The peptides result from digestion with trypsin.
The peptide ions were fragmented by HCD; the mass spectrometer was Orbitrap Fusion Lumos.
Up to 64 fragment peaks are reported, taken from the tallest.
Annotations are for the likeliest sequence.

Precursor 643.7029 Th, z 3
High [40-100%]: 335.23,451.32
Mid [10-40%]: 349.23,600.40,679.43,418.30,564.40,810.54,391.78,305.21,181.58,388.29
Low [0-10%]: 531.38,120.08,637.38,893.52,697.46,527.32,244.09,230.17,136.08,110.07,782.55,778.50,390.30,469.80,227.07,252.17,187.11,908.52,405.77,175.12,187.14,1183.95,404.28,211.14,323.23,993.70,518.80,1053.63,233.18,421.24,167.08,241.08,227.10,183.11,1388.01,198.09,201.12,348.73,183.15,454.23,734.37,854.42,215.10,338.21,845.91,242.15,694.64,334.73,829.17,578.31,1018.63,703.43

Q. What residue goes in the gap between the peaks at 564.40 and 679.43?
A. The difference is 115.03, which corresponds to aspartate (D), residue mass 115.03.

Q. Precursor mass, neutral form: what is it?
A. It comes to 1928.087 Da, via (m/z − 1.00728) × 3.

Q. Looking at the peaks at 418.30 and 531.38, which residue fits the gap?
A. The spacing of 113.08 matches leucine or isoleucine (L/I), whose residue mass is 113.08.

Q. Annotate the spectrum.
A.
305.21 → tag ion
390.30 → a1
418.30 → b1
451.32 → y1
454.23 → int(PLQD)
531.38 → b2
564.40 → y2
600.40 → b3-98
679.43 → y3
697.46 → b4-98
778.50 → y4
810.54 → b5-98
893.52 → y5
908.52 → b5
1053.63 → b7-98

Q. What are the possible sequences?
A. [TMTpro]-LLS[Phospho]PLQDVDIK[TMTpro]
Probability: 0.99

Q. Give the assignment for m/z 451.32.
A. m/z 451.32 is due to y1, that is, the last residue (K), charge 1+.